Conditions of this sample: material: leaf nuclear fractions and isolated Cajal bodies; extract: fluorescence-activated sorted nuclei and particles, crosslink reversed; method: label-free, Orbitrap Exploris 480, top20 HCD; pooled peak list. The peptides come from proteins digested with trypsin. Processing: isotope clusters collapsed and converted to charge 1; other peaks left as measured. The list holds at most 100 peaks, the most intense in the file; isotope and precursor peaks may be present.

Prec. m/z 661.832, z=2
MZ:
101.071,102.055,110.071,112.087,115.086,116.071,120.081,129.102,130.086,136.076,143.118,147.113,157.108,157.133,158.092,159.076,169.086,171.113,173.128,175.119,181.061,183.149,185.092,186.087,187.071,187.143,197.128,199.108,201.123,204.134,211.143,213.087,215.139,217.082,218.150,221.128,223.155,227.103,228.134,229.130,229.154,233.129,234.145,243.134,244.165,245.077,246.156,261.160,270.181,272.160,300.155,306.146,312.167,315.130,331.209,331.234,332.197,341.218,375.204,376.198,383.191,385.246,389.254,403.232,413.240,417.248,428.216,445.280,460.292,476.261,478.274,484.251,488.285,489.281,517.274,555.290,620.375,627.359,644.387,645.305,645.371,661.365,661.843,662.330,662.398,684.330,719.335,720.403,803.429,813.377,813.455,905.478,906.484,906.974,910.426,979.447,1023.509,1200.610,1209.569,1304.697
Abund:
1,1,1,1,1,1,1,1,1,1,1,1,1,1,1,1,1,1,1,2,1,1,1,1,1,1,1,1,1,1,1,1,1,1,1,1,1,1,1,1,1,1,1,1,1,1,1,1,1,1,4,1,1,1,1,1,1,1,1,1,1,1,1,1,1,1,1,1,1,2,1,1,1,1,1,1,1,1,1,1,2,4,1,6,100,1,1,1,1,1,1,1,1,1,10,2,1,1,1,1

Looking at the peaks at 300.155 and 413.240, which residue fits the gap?
Observed difference: 113.085. Matching residue: leucine or isoleucine (L/I). Residue mass: 113.084.

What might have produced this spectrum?
IGEIPEEAPPDR (confident, 99%)

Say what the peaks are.
102.055 is imm(E), 112.087 is imm(R-NH3), 143.118 is a2, 157.108 is y1-H2O, 158.092 is y1-NH3, 159.076 is GE-CO internal, 171.113 is b2, 175.119 is y1, 183.149 is IP-CO internal, 185.092 is PD-CO internal, 187.071 is GE internal, 199.108 is PE-CO internal, 211.143 is IP internal, 213.087 is PD internal, 215.139 is EI-CO internal, 227.103 is PE internal, 243.134 is EI internal, 272.160 is a3, 300.155 is b3, 385.246 is a4, 413.240 is b4, 484.251 is y4, 555.290 is y5, 684.330 is y6, 813.377 is y7, 910.426 is y8, 1023.509 is y9, 1209.569 is y11